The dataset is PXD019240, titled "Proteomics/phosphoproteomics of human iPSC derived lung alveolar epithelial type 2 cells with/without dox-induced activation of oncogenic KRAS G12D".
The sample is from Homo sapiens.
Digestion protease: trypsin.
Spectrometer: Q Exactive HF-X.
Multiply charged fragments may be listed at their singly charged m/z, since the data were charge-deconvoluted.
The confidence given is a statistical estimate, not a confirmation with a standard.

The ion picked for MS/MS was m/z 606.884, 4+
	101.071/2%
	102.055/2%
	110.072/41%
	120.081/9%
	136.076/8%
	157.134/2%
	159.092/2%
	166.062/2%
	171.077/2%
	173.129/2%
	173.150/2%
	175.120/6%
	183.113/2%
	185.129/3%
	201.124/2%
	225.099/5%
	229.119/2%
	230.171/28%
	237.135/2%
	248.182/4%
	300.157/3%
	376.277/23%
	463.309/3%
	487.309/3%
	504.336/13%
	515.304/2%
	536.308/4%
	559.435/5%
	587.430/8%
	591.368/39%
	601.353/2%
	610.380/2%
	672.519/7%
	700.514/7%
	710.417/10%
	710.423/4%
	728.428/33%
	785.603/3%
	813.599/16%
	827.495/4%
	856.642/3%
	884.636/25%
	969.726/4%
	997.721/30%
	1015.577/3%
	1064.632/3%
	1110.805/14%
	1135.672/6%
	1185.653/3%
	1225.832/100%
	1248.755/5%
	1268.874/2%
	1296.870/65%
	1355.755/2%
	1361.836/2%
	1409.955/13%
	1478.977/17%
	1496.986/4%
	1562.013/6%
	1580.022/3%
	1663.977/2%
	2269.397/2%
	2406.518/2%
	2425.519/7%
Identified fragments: imm Q = 101.07 | imm H = 110.07 | int(LA-CO) = 157.13 | int(LS-CO) = 173.13 | int(LS-H2O) = 183.11 | int(LA) = 185.13 | int(LS) = 201.12 | int(HS) = 225.10 | int(LD) = 229.12 | whole tag = 230.17 | int(VH) = 237.14 | int(LDA) = 300.16 | y1 = 376.28 | y2-NH3 = 487.31 | y2 = 504.34 | a1 = 559.44 | b1 = 587.43 | y3 = 591.37 | a2 = 672.52 | b2 = 700.51 | y4-H2O = 710.42 | y4 = 728.43 | a3 = 785.60 | b3 = 813.60 | y5 = 827.50 | a4 = 856.64 | b4 = 884.64 | a5 = 969.73 | b5 = 997.72 | y7 = 1015.58 | b6 = 1110.81 | b7 = 1225.83 | a8 = 1268.87 | b8 = 1296.87 | b9 = 1409.96 | b10-H2O = 1478.98 | b10 = 1496.99 | b11-H2O = 1580.02
Leading candidate: [TMT6plex]-K[TMT6plex]ILALLDALSTVHSQK[TMT6plex]
Conf.: secure
Chemical formula: C102[13C]12H197N24[15N]3O29; Theoretical neutral mass: 2423.5084 Da; Cleavages seen: 15 of 15; Species: Homo sapiens; Residues whose order the peaks leave open: none